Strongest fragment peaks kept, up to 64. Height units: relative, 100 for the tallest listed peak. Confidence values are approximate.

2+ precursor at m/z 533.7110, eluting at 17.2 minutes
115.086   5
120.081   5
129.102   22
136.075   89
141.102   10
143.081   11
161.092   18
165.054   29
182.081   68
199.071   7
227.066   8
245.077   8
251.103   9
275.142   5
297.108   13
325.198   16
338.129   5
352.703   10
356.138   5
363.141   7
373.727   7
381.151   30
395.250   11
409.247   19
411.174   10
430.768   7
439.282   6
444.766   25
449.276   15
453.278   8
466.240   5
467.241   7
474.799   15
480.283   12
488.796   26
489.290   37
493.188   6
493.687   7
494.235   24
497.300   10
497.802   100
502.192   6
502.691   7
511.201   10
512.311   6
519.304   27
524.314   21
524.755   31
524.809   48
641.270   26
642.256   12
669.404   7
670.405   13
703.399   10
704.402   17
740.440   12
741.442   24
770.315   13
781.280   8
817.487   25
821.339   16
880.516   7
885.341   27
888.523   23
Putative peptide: NEHLM[Oxidation]EDY
Probability: 99%
Alternatives: n/a
Mass error: +0.1 ppm; Cleavages seen: 5 of 7; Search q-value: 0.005; Observed mass: 1065.407 Da; Residues whose order the peaks leave open: N1-H3
Peak assignments: 136.075 (Imm-Y) | 182.081 (y1) | 227.066 (b2-NH3) | 297.108 (y2) | 363.141 (b3-H2O) | 381.151 (b3) | 466.240 (a4) | 494.235 (b4) | 641.270 (b5) | 770.315 (b6) | 821.339 (b7-CH4SO) | 885.341 (b7)

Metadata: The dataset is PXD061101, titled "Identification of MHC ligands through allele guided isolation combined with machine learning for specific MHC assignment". Taxonomy: Homo sapiens. The study tests how the acetonitrile concentration used to elute MHC class I ligands from C18 cartridges changes which ligands are recovered, including modified peptides and allele-specific ligands. Immunoprecipitated MHC eluates from one cell line lysate were split and eluted with 5%, 20%, 35%, 50% acetonitrile or a sequential mix. The data also support a new MHC class I ligand prediction algorithm. Recorded for this sample: strain: LP-1; material: cell line MHC class I immunopeptides; extract: 35% acetonitrile C18 elution. These are peptides measured without any protease digest. Precursors were fragmented using HCD; instrument: Q Exactive.